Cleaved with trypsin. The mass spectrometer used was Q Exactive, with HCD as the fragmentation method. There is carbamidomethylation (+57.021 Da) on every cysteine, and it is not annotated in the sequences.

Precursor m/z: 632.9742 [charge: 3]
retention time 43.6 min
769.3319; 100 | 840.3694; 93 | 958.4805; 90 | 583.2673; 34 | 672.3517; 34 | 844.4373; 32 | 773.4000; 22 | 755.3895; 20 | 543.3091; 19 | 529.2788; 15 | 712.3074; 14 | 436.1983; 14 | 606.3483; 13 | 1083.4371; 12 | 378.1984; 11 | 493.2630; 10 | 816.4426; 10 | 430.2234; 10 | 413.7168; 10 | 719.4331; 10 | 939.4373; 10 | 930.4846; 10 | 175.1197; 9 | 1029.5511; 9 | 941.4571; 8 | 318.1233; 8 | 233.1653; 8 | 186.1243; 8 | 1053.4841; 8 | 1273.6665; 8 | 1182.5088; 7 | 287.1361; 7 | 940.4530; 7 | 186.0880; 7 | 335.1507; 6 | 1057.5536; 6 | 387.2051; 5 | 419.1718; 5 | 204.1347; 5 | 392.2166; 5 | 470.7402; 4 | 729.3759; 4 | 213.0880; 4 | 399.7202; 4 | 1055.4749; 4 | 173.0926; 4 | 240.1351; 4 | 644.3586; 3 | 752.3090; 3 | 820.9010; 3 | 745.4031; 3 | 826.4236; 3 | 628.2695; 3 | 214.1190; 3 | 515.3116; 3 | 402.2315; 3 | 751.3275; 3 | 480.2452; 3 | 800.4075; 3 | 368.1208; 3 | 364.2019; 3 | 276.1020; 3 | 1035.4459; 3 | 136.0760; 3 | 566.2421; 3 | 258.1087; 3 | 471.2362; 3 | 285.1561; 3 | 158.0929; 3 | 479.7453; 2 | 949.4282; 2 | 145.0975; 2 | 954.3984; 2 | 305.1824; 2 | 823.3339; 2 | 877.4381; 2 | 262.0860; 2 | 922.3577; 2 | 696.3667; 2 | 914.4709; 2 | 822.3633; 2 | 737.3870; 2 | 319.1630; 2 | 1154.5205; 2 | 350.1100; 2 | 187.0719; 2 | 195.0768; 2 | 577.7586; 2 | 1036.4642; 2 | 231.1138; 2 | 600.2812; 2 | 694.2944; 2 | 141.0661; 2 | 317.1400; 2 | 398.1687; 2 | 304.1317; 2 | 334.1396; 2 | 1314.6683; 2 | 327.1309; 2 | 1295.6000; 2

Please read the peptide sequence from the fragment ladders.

In neutral form, the 3+ precursor at m/z 632.9742 has a mass of 1895.901 Da.

y ladder, starting at 19.018 for water plus a proton, read from the C-terminus:
y1 175.1197: +156.1019 = R
y2 335.1507: +160.0310 = C(+57.02)
y3 436.1983: +101.0476 = T
y4 583.2673: +147.0690 = F
y5 712.3074: +129.0401 = E
y6 769.3319: +57.0245 = G
y7 840.3694: +71.0375 = A
y8 939.4373: +99.0679 = V
y9 1053.4841: +114.0468 = N
From the final y ion to the whole peptide (MH+): 843.42 = a gap that this step does not resolve

b series | from N-terminus | start H+ (1.007):
b2 317.1400: +316.1327 = a gap that may be C(+57.02) + R (this step gives no order)
b3 430.2234: +113.0834 = L/I
b4 543.3091: +113.0857 = L/I
b5 672.3517: +129.0426 = E
b6 773.4000: +101.0483 = T
b7 844.4373: +71.0373 = A
b8 958.4805: +114.0432 = N
b9 1057.5536: +99.0731 = V

Sequence with mass gaps: <316.1327>LLETANVAGEFTCR. Leu and Ile weigh the same, so both are written L.

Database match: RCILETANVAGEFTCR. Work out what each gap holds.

Gap 316.1327 -> RC[Carbamidomethyl] (316.132)
The peptide's calculated mass is 1895.898 Da.

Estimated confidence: high
Assignments: 145.10 (internal TA-CO), 158.09 (y1-NH3), 173.09 (internal TA), 175.12 (y1), 186.09 (internal AN), 186.12 (internal NV-CO), 187.07 (internal GE), 214.12 (internal NV), 258.11 (internal AGE), 262.09 (internal TC), 285.16 (internal ANV), 287.14 (internal TAN), 317.14 (b2), 318.12 (y2-NH3), 334.14 (internal GEF), 335.15 (y2), 378.20 (b6-H2O²⁺), 387.21 (b6²⁺), 402.23 (a3), 413.72 (b7-H2O²⁺), 419.17 (y3-NH3), 430.22 (b3), 436.20 (y3), 470.74 (b8-H2O²⁺), 479.75 (b8²⁺), 480.25 (b8²⁺ iso1), 515.31 (a4), 529.28 (b9²⁺), 543.31 (b4), 566.24 (y4-NH3), 583.27 (y4), 644.36 (a5), 672.35 (b5), 694.29 (y5-H2O), 712.31 (y5), 745.40 (a6), 751.33 (y6-H2O), 752.31 (y6-NH3), 755.39 (b6-H2O), 769.33 (y6), 773.40 (b6), 816.44 (a7), 822.36 (y7-H2O), 826.42 (b7-H2O), 840.37 (y7), 844.44 (b7), 930.48 (a8), 939.44 (y8), 941.46 (b8-NH3), 958.48 (b8), 1029.55 (a9), 1036.46 (y9-NH3), 1053.48 (y9), 1057.55 (b9)